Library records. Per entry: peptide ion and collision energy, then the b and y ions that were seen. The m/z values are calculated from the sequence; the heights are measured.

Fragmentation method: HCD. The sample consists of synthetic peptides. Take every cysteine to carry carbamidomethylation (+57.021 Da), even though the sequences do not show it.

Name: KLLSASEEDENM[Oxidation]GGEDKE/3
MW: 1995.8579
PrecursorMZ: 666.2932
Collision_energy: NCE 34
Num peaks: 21
148.060 37 y1+
242.186 16 b2+
276.155 40 y2+
355.270 32 b3+
391.182 40 y3+
442.302 18 b4+
448.177 8 y8++
513.340 37 b5+
520.225 10 y4+
577.246 32 y5+
600.372 18 b6+
634.268 100 y6+
729.414 37 b7+
781.303 19 y7+
858.457 19 b8+
895.346 19 y8+
973.484 48 b9+
1024.389 5 y9+
1102.526 19 b10+
1139.416 8 y10+
1216.569 10 b11+

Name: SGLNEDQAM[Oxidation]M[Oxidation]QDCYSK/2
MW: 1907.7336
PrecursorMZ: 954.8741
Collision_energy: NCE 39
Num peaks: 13
145.061 14 b2+
147.113 42 y1+
234.145 100 y2+
258.145 49 b3+
372.188 14 b4+
397.208 44 y3+
501.230 24 b5+
557.239 90 y4+
616.257 5 b6+
672.266 55 y5+
800.324 21 y6+
947.360 15 y7+
1094.395 5 y8+

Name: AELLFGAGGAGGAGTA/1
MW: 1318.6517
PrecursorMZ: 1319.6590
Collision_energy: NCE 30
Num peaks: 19
201.087 35 b2+
314.171 100 b3+
427.255 54 b4+
433.204 41 y6+
504.241 15 y7+
561.263 14 y8+
574.324 20 b5+
618.284 54 y9+
631.345 31 b6+
689.321 18 y10+
702.382 35 b7+
746.343 58 y11+
759.404 24 b8+
816.425 35 b9+
887.462 27 b10+
893.411 37 y12+
944.484 14 b11+
1001.505 18 b12+
1072.542 11 b13+

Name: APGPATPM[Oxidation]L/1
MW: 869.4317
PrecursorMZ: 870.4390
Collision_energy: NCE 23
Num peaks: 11
279.137 1 y2+
323.171 11 b4+
376.190 71 y3+
394.208 8 b5+
477.238 65 y4+
495.256 100 b6+
592.309 2 b7+
645.328 23 y6+
702.349 59 y7+
739.344 10 b8+
799.402 16 y8+

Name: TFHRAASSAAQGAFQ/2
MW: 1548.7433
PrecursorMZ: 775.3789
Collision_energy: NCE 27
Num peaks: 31
147.076 45 y1+
294.145 66 y2+
365.182 5 y3+
386.182 9 b3+
422.203 12 y4+
465.233 3 b9++
500.752 6 b10++
542.283 6 b4+
550.262 11 y5+
564.781 21 b11++
593.292 75 b12++
613.320 4 b5+
621.299 5 y6+
628.810 100 b13++
651.321 19 y13++
684.358 11 b6+
692.336 3 y7+
702.344 42 b14++
771.390 8 b7+
858.422 7 b8+
866.400 3 y9+
929.459 16 b9+
937.437 3 y10+
1000.496 31 b10+
1008.474 3 y11+
1128.554 32 b11+
1164.576 7 y12+
1185.576 12 b12+
1256.613 52 b13+
1301.635 5 y13+
1403.682 20 b14+

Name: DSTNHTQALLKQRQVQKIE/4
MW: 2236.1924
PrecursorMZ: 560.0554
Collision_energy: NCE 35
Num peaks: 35
148.060 100 y1+
203.066 34 b2+
261.145 31 y2+
386.231 4 y9+++
389.239 12 y3+
392.665 4 b7++
423.926 8 y10+++
428.183 5 b8++
450.767 2 y7++
461.621 5 y11+++
485.300 3 y12+++
514.796 12 y8++
555.216 2 b5+
561.669 9 y14+++
578.844 32 y9++
605.315 3 b11++
607.355 22 y15+++
616.994 2 b16+++
635.385 31 y10++
645.369 13 y16+++
659.692 10 b17+++
679.052 20 y17+++
691.928 10 y11++
697.387 5 b18+++
708.062 8 y18+++
727.446 11 y12++
747.395 3 b13++
784.322 4 b7+
791.475 4 y13++
841.999 6 y14++
855.359 10 b8+
910.529 2 y15++
924.987 3 b16++
968.443 3 b9+
1028.585 2 y8+

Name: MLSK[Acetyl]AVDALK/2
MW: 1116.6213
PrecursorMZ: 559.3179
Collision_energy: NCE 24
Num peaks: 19
147.113 8 y1+
245.132 39 b2+
260.197 3 y2+
331.234 6 y3+
332.164 6 b3+
393.740 1 y7++
437.256 41 y8++
446.261 9 y4+
493.798 19 y9++
502.269 3 b4+
545.329 11 y5+
573.307 3 b5+
616.366 29 y6+
672.375 2 b6+
786.472 14 y7+
858.439 2 b8+
873.504 100 y8+
971.523 2 b9+
986.588 12 y9+

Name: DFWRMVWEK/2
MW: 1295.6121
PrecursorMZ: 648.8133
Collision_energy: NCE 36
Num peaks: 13
147.113 94 y1+
263.103 5 b2+
276.155 29 y2+
449.182 6 b3+
462.235 28 y3+
591.300 8 y8++
605.283 41 b4+
736.324 49 b5+
835.392 100 b6+
848.445 7 y6+
1021.471 61 b7+
1034.524 18 y7+
1150.514 30 b8+

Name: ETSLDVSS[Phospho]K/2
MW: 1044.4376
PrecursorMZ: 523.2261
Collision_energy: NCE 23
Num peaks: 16
147.113 4 y1+
231.098 17 b2+
314.111 5 y2+
318.130 3 b3+
364.665 4 y6++
401.143 36 y3+
408.181 14 y7++
431.214 1 b4+
458.705 3 y8++
500.212 35 y4+
546.241 1 b5+
615.239 100 y5+
645.309 1 b6+
728.323 18 y6+
815.355 48 y7+
916.402 3 y8+

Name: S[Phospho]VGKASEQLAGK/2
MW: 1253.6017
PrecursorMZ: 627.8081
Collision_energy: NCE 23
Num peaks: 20
147.113 11 y1+
204.134 29 y2+
275.171 19 y3+
324.096 9 b3+
388.255 9 y4+
452.190 16 b4+
466.264 20 y9++
494.775 100 y10++
516.314 14 y5+
523.228 13 b5+
526.245 7 b10++
544.309 77 y11++
645.357 7 y6+
732.389 37 y7+
803.426 77 y8+
931.521 10 y9+
980.445 9 b9+
988.542 15 y10+
1051.482 16 b10+
1108.503 6 b11+